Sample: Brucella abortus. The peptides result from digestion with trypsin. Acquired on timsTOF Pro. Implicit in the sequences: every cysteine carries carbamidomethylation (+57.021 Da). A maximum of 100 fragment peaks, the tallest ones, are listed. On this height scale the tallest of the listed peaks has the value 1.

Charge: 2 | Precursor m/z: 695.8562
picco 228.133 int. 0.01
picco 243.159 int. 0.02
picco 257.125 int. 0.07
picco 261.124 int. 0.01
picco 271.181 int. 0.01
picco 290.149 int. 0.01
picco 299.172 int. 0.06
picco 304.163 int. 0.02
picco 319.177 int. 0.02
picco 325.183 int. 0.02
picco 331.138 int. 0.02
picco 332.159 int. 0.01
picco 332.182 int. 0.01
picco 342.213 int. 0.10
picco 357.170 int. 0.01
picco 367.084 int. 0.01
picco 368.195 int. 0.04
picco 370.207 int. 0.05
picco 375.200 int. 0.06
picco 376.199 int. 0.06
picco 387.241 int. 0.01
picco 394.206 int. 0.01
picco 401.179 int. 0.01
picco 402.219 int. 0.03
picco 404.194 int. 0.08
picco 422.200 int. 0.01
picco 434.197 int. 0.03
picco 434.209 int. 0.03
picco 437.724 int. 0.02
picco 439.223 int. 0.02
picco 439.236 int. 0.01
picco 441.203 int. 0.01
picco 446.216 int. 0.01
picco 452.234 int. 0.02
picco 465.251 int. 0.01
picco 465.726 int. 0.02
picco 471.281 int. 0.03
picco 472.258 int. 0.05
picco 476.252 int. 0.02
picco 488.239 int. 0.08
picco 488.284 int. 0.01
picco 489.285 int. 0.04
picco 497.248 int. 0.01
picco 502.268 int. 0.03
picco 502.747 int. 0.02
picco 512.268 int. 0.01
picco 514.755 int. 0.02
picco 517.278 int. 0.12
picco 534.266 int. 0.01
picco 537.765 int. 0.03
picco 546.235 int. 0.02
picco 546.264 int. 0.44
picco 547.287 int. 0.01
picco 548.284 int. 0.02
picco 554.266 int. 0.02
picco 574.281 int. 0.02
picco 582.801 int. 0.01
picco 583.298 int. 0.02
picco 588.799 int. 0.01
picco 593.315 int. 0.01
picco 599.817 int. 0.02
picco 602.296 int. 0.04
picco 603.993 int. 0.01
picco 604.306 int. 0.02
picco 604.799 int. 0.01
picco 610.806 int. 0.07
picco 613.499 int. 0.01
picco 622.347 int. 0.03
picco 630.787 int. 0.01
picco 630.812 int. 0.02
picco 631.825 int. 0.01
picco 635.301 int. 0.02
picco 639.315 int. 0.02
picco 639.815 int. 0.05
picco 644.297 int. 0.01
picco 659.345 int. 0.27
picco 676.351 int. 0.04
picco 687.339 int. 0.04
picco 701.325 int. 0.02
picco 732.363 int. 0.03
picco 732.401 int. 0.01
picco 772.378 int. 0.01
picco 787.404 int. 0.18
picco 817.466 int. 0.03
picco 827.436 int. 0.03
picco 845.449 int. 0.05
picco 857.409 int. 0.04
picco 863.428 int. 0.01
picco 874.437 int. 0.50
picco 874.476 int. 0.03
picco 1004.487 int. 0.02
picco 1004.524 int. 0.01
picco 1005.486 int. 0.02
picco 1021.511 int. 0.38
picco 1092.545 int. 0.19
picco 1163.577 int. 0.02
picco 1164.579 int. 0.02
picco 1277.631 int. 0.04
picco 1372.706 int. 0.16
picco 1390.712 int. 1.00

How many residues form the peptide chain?
14 residues in total.

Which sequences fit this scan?
  IGGAAFSQIGNAER	0.99

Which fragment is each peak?
| m/z | ion |
|---|---|
| 304.163 | y2 |
| 375.200 | y3 |
| 546.264 | y5 |
| 659.345 | y6 |
| 787.404 | y7 |
| 394.206 | y7++ |
| 874.437 | y8 |
| 437.724 | y8++ |
| 1021.511 | y9 |
| 1092.545 | y10 |
| 1163.577 | y11 |
| 610.806 | y12++ |
| 1277.631 | y13 |
| 639.315 | y13++ |
| 228.133 | b3 |
| 299.172 | b4 |
| 370.207 | b5 |
| 517.278 | b6 |
| 604.306 | b7 |
| 732.363 | b8 |
| 845.449 | b9 |
| 857.409 | y8-NH3 |
| 1004.487 | y9-NH3 |
| 502.747 | y9-NH3++ |
| 537.765 | y10-H2O++ |
| 602.296 | y12-NH3++ |
| 630.812 | y13-NH3++ |
| 827.436 | b9-H2O |
| 342.213 | a5 |
| 489.285 | a6 |
| 687.339 | precursor-NH3++ |
| 1390.712 | precursor |
| 257.125 | internal GGAA |
| 290.149 | internal AAF |
| 476.252 | internal FSQI |
| 1164.579 | y11 M+1 |

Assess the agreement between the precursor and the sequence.
Calculated m/z: 695.8573; error: -1.6 ppm.

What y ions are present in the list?
y2, y3, y5, y6, y7, y8, y9, y10, y11, y12 and y13.